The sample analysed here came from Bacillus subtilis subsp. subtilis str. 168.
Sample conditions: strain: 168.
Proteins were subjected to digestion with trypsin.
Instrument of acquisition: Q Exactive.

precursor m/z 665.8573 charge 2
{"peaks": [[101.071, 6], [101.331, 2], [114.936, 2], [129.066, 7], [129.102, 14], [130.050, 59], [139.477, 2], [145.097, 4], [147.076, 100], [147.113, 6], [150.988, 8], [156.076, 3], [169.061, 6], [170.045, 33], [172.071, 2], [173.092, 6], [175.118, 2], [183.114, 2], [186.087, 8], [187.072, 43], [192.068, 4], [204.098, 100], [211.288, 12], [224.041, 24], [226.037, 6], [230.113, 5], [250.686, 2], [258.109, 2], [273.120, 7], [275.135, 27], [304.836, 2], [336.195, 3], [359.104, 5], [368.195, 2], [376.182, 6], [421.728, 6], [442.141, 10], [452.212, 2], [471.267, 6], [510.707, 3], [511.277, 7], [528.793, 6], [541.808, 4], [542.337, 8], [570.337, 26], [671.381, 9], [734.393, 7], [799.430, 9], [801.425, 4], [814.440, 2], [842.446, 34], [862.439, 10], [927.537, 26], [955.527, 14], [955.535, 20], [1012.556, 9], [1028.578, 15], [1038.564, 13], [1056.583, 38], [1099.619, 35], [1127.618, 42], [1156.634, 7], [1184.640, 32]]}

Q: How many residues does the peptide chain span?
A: Residue count: 13.

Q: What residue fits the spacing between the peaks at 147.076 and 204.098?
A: Here the gap is 57.022, a match for glycine (G) with its residue mass of 57.021.

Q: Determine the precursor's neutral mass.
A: The m/z less the proton mass (1.00728), all multiplied by 2, is 1329.700 Da.

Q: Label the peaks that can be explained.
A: 101.071 Imm-Q, 129.066 y1-H2O, 130.050 y1-NH3, 145.097 int TA-CO, 147.076 y1, 172.071 int GN, 173.092 int TA, 186.087 y2-H2O, 187.072 y2-NH3, 204.098 y2, 230.113 int TAG, 258.109 y3-NH3, 273.120 int TGN, 275.135 y3, 336.195 b6^2, 376.182 y4, 421.728 b8^2, 471.267 b4, 528.793 b10^2, 570.337 b5, 671.381 b6, 842.446 b8, 927.537 a9, 955.535 b9, 1028.578 a10, 1038.564 b10-H2O, 1056.583 b10, 1099.619 a11, 1127.618 b11, 1184.640 b12

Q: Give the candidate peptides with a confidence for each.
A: RVSQVTGNLTAGQ
Confidence: firm

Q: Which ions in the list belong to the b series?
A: b4, b5, b6, b8, b9, b10, b11 and b12.